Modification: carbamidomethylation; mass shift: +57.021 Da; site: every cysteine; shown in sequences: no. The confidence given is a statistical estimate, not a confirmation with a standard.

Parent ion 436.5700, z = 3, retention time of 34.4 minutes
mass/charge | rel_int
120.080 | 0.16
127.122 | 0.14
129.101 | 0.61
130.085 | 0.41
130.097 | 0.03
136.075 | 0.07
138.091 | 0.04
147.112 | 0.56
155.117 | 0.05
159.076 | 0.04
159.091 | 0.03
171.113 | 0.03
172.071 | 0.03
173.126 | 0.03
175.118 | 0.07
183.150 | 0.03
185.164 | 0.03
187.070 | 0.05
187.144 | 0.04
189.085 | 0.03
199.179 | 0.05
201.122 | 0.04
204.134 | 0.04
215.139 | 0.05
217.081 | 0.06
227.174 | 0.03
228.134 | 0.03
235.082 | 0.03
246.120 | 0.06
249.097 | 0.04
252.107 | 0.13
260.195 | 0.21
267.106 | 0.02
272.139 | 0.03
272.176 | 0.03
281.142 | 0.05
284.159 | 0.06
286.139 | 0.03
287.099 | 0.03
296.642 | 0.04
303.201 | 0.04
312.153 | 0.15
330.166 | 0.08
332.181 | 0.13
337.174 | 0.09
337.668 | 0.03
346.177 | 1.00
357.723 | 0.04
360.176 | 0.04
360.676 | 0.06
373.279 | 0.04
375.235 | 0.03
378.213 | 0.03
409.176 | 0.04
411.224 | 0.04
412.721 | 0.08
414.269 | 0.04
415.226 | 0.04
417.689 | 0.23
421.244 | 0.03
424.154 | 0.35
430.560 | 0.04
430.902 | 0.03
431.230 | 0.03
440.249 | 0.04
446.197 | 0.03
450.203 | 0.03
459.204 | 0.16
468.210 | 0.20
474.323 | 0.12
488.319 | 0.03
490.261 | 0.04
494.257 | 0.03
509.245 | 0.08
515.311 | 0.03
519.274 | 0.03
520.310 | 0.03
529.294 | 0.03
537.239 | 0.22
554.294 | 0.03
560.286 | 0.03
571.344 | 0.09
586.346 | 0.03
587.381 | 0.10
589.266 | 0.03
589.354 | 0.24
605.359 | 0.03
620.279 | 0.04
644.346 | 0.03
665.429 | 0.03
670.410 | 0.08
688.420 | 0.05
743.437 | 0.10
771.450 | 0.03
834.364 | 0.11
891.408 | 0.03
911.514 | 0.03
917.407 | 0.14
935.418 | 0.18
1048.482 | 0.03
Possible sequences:
1. HNGDLT(-18.01)VDTIIK (confidence 0.90)
Intensity explained: 57%; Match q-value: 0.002; Taxon: Caenorhabditis elegans; Neutral mass: 1306.688 Da; Order taken from the database: H1-N2, G3-D4
Matched peaks:
y1: 147.112
y2: 260.195
y3: 373.279
y3++: 187.144
y4: 474.323
y5: 589.354
y6: 688.420
y7: 771.450
b2: 252.107
b4: 424.154
b5: 537.239
b6: 620.279
b7++: 360.176
b8: 834.364
b8++: 417.689
b9: 935.418
b9++: 468.210
y1-H2O: 129.101
y1-NH3: 130.085
y5-H2O: 571.344
y6-H2O: 670.410
b2-NH3: 235.082
b8-NH3++: 409.176
b9-H2O: 917.407
b9-H2O++: 459.204
a5: 509.245
parent-H2O+++: 430.560
int(NG): 172.071
int(DT-CO): 189.085
int(II-CO): 199.179
int(TI): 215.139
int(DT): 217.081
int(II): 227.174
int(GDL): 286.139
int(NGD): 287.099
int(DLT(-18.01)): 312.153
int(DTI): 330.166
int(DLT(-18.01)V): 411.224

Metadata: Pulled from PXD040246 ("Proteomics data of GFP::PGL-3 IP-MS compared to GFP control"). The sample was prepared from Caenorhabditis elegans. Recorded for this sample: material: embryos; treatment: heat stress (26 °C); extract: GFP-Trap immunoprecipitation. Protease for the digest: trypsin. Instrument: Orbitrap Exploris 480 (fragmentation by HCD).